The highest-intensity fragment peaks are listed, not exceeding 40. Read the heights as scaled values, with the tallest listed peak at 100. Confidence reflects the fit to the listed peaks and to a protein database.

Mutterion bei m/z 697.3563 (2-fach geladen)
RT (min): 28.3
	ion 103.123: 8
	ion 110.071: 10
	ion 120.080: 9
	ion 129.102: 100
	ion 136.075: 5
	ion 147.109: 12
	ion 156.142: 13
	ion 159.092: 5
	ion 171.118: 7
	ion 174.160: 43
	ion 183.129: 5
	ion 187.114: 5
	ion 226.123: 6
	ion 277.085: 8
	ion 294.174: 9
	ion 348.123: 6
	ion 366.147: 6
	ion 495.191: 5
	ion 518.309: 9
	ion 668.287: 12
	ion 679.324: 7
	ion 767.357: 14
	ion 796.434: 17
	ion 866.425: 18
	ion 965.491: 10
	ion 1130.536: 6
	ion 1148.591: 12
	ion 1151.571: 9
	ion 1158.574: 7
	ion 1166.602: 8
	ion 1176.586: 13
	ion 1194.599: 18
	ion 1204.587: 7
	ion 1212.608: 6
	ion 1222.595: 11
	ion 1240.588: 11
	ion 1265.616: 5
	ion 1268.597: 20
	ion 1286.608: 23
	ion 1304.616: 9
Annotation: 668.287 = y6, 767.357 = y7, 866.425 = y8, 965.491 = y9, 1151.571 = y10, 1265.616 = y11, 129.102 = y1-H2O, 120.080 = imm(F), 159.092 = imm(W)
Ranked matches: {"KNWVVVGSDDFK": "very high, 99%"}
Modified residues: none | Theoretical neutral mass: 1392.7038 Da | Matched intensity: 35% | Bond coverage: 6 of 11 | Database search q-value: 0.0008

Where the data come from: Digested with trypsin.